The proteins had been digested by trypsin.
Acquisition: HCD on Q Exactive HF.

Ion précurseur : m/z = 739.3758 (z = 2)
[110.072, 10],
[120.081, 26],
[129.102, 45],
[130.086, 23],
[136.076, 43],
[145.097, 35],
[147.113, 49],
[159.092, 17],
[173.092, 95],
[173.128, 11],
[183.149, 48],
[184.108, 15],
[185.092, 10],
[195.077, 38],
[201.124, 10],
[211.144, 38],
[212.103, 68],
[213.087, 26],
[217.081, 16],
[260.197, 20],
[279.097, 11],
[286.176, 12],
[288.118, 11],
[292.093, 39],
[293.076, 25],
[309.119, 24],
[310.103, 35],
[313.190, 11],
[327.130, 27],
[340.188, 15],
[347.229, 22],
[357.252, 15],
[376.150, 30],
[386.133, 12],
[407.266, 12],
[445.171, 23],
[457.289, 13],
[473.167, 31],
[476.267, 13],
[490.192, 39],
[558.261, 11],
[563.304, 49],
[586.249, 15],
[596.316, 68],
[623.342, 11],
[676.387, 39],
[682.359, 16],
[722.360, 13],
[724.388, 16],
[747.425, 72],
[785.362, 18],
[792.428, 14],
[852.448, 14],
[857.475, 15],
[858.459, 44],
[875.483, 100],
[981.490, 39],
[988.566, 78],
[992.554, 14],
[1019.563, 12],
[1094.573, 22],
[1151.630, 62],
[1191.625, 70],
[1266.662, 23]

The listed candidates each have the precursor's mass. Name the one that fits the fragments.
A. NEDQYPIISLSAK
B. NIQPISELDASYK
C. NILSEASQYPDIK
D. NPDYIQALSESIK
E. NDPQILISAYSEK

Answer D: NPDYIQALSESIK. Matched fragment ions of the b and y series: 2 for A, 2 for B, 3 for C, 15 for D and 4 for E.

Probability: 0.90
Assignments: 147.113: y1; 260.197: y2; 347.229: y3; 476.267: y4; 563.304: y5; 676.387: y6; 747.425: y7; 875.483: y8; 988.566: y9; 1151.630: y10; 1266.662: y11; 682.359: y12++; 212.103: b2; 327.130: b3; 490.192: b4; 129.102: y1-H2O; 130.086: y1-NH3; 857.475: y8-H2O; 858.459: y8-NH3; 195.077: b2-NH3; 309.119: b3-H2O; 310.103: b3-NH3; 473.167: b4-NH3; 586.249: b5-NH3; 184.108: a2; 173.128: internal-LS-CO; 185.092: internal-PD-CO; 201.124: internal-LS; 213.087: internal-PD; 217.081: internal-SE; 279.097: internal-DY; 313.190: internal-IQA; 376.150: internal-PDY; 136.076: immonium Y